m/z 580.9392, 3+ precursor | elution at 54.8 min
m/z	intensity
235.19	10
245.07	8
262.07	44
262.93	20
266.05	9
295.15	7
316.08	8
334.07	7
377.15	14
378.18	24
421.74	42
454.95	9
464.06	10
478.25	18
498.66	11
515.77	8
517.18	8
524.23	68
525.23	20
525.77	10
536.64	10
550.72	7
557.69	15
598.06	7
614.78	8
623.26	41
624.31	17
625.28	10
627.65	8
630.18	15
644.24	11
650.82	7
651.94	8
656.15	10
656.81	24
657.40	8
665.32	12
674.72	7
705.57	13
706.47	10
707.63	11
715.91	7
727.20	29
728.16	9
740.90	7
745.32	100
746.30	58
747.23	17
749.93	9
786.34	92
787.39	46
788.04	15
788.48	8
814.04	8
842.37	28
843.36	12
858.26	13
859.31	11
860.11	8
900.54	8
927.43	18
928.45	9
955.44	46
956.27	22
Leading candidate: TQRDEDPLYVFDDK (prob. 99%)
Mods: none
Precursor neutral mass: 1739.796 Da
Peak assignments:
235.19	10	?
245.07	8	y2-NH3
262.07	44	y2
262.93	20	?
266.05	9	?
295.15	7	?
316.08	8	?
334.07	7	?
377.15	14	y3
378.18	24	?
421.74	42	b7 2+
454.95	9	?
464.06	10	?
478.25	18	b8 2+
498.66	11	?
515.77	8	?
517.18	8	?
524.23	68	y4
525.23	20	y4 isotope
525.77	10	?
536.64	10	?
550.72	7	b9-H2O 2+
557.69	15	?
598.06	7	?
614.78	8	?
623.26	41	y5
624.31	17	y5 isotope
625.28	10	?
627.65	8	?
630.18	15	b5
644.24	11	?
650.82	7	?
651.94	8	?
656.15	10	?
656.81	24	?
657.40	8	?
665.32	12	?
674.72	7	?
705.57	13	?
706.47	10	?
707.63	11	?
715.91	7	?
727.20	29	?
728.16	9	?
740.90	7	?
745.32	100	b6
746.30	58	b6 isotope
747.23	17	?
749.93	9	?
786.34	92	y6
787.39	46	y6 isotope
788.04	15	?
788.48	8	?
814.04	8	?
842.37	28	b7
843.36	12	b7 isotope
858.26	13	?
859.31	11	?
860.11	8	?
900.54	8	?
927.43	18	?
928.45	9	?
955.44	46	b8
956.27	22	b8 isotope

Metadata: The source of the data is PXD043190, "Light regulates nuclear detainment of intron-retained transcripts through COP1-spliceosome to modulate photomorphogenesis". Biological source: Arabidopsis thaliana. Experimental condition: genotype: DCS6 overexpression (YFP tag); treatment: immunoprecipitation bait DCS6 (YFP tag). Protein cleavage by trypsin. The spectra come from Orbitrap Fusion, and fragmentation was by HCD. The fragment scans are low resolution (about ±0.5 m/z).